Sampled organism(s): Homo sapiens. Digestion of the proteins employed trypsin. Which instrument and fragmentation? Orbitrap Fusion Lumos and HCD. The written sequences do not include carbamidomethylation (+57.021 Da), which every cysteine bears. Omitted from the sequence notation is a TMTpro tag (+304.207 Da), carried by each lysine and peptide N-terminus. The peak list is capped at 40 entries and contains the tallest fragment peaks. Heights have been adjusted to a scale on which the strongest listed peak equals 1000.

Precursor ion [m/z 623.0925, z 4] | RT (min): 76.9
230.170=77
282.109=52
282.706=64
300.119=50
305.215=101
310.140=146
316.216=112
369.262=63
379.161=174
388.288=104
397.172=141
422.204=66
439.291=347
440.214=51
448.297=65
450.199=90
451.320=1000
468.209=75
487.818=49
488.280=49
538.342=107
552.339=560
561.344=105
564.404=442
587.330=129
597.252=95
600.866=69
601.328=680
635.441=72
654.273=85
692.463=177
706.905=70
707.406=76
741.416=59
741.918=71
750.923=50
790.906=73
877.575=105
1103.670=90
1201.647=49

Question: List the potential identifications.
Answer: KAS(+79.97)PEPPDSAEGALK
Reliability: firm, 99%

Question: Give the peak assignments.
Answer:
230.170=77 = ?
282.109=52 = int(PDS-H2O)
282.706=64 = y_2++
300.119=50 = int(PDS)
305.215=101 = tag ion
310.140=146 = int(PPD)
316.216=112 = ?
369.262=63 = b_1++
379.161=174 = ?
388.288=104 = ?
397.172=141 = int(PPDS)
422.204=66 = ?
439.291=347 = b_3-H3PO4++
440.214=51 = ?
448.297=65 = ?
450.199=90 = ?
451.320=1000 = y_1
468.209=75 = int(PPDSA)
487.818=49 = b_4-H3PO4++
488.280=49 = b_3++
538.342=107 = ?
552.339=560 = b_5-H3PO4++
561.344=105 = ?
564.404=442 = y_2
587.330=129 = y_9-H2O++
597.252=95 = int(PPDSAE)
600.866=69 = b_6-H3PO4++
601.328=680 = b_5++
635.441=72 = y_3
654.273=85 = ?
692.463=177 = y_4
706.905=70 = b_8-H3PO4++
707.406=76 = b_8-H3PO4++ M+1
741.416=59 = ?
741.918=71 = ?
750.923=50 = ?
790.906=73 = ?
877.575=105 = b_3-H3PO4
1103.670=90 = b_5-H3PO4
1201.647=49 = b_5

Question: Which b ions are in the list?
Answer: b1, b3 and b5.

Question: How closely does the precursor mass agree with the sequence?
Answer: The calculated m/z equals 623.0922; accordingly, the error equals +0.5 ppm.

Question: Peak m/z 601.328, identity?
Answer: That peak, m/z 601.328, is b_5++: the first 5 residues (KASPE), charge 2+.